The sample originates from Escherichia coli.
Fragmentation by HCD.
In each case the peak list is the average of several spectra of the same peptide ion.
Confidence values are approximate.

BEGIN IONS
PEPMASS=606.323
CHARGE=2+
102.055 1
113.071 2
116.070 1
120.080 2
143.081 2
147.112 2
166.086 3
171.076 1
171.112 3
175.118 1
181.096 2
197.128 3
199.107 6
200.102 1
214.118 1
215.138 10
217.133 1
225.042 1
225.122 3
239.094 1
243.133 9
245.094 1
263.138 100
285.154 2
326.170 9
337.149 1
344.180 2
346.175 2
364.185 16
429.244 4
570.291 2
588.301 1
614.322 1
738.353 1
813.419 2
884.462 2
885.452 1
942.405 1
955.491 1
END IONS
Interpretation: AAIAAAQ[+0.9840]ANPNAK, strong
Modified residues: deamidation on Q7 | Chemical formula: C51H86N16O18 | Monoisotopic mass: 1210.6306 Da | Source protein: Fumarate reductase flavoprotein subunit (frdA, P00363) | Organism: Escherichia coli
Peak identities: {"429.244": "y4", "143.081": "b2", "147.112": "y1", "614.322": "y6"}